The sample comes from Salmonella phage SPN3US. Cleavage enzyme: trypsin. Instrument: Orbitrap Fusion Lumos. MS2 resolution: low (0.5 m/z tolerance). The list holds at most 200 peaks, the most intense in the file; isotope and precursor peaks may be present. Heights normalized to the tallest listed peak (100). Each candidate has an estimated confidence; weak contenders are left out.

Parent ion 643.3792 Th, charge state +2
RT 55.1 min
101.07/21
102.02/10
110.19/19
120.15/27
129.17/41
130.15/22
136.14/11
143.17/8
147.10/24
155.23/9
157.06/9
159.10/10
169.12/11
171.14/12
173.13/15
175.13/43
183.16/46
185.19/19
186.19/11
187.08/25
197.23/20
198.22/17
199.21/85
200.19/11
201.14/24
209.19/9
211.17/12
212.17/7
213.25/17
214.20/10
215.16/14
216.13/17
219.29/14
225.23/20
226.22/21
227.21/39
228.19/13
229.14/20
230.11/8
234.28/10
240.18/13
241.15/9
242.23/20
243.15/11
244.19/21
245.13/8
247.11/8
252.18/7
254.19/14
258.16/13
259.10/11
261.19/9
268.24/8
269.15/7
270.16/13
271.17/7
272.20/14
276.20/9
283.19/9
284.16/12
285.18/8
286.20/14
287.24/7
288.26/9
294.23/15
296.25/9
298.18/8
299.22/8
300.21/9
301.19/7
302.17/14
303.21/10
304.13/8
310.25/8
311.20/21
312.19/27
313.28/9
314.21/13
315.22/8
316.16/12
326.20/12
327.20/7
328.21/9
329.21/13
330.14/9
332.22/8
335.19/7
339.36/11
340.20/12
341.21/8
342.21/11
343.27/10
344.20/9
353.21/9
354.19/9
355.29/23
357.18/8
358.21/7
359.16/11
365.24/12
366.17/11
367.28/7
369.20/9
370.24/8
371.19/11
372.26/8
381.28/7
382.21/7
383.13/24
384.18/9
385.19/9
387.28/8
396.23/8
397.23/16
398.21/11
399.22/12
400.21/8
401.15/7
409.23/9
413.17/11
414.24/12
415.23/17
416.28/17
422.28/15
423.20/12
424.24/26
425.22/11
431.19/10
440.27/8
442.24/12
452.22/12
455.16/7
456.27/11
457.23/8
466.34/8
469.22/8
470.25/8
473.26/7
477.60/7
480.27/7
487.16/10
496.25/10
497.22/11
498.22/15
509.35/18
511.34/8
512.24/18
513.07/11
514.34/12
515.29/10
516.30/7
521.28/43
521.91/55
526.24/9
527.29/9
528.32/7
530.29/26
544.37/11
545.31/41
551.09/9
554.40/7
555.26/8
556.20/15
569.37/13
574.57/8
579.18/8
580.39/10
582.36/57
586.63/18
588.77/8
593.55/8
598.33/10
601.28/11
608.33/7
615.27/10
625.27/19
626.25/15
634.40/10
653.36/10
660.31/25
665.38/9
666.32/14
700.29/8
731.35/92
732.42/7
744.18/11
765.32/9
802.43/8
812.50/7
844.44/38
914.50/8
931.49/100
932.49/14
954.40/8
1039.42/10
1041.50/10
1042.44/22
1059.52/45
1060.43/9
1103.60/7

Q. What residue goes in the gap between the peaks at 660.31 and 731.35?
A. The match is alanine (A): gap 71.04, residue mass 71.04.

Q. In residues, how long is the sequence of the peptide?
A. It has 11 residues.

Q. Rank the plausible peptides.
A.
1) LLQSIADEIKR - 0.99

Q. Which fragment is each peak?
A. 175.13 (y1+); 303.21 (y2+); 416.28 (y3+); 545.31 (y4+); 660.31 (y5+); 731.35 (y6+); 844.44 (y7+); 931.49 (y8+); 466.34 (y8++); 1059.52 (y9+); 227.21 (b2+); 355.29 (b3+); 442.24 (b4+); 555.26 (b5+); 157.06 (y1-H2O+); 286.20 (y2-NH3+); 914.50 (y8-NH3+); 424.24 (b4-H2O+); 608.33 (b6-H2O+); 199.21 (a2+); 414.24 (a4+); 634.40 (precursor-H2O++); 732.42 (y6+ isotope); 932.49 (y8+ isotope); 1060.43 (y9+ isotope)

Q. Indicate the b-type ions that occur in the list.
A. b2, b3, b4 and b5.

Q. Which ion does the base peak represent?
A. The peak at m/z 931.49 is y8+: the last 8 residues (SIADEIKR), charge 1+.

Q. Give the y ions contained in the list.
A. y1, y2, y3, y4, y5, y6, y7, y8 and y9.